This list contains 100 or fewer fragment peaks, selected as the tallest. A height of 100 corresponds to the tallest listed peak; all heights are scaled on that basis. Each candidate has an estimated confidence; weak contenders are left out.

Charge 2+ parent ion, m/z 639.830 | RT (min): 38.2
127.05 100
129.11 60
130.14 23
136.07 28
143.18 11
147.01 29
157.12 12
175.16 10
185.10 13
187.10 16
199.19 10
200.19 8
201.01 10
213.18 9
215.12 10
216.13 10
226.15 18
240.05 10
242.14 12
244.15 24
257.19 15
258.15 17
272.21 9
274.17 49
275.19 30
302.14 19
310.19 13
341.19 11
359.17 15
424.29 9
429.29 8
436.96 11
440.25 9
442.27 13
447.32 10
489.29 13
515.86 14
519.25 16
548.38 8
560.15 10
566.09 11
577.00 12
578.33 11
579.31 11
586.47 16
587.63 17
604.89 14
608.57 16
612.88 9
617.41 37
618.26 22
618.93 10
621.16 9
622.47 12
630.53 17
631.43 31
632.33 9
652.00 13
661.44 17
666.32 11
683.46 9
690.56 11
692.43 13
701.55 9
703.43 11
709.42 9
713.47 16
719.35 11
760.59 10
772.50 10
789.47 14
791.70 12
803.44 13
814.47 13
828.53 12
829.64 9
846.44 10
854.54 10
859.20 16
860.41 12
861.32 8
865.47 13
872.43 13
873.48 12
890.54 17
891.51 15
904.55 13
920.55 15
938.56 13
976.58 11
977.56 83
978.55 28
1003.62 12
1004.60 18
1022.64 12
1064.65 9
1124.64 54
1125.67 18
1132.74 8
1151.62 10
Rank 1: [Carbamidomethyl]-PFGC[Carbamidomethyl]VTLGDKK
Reliability: 85%
Lower-ranked matches: another sequence or form (15%)
PTMs: carbamidomethylation on the N-terminus and carbamidomethylation on C4 | Chemical formula: C56H91N15O17S | Monoisotopic mass: 1277.6438 Da | Explained intensity: 36% | Bonds covered: 9 of 10 | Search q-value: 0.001 | Source protein: CaM kinase-like vesicle-associated protein (Camkv, Q3UHL1) | Taxon: Mus musculus | Observed mass: 1277.645 Da | Order not shown by the fragments: G8-D9
Peak identities: 127.05 = a1, 129.11 = y1-H2O, 147.01 = y1, 257.19 = y2-H2O, 274.17 = a2, 302.14 = b2, 341.19 = b3-H2O, 359.17 = b3, 447.32 = y4, 519.25 = b4, 661.44 = y6, 719.35 = b6, 760.59 = y7, 814.47 = b7-H2O, 920.55 = y8, 977.56 = y9, 978.55 = y9 13C, 1004.60 = b9, 1124.64 = y10, 1125.67 = y10 13C

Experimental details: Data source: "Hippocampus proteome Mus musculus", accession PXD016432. The sample was sourced from Mus musculus. The protease used was trypsin. Instrument: Orbitrap Fusion ETD, HCD. Fragment masses are of low resolution, good to about 0.5 m/z.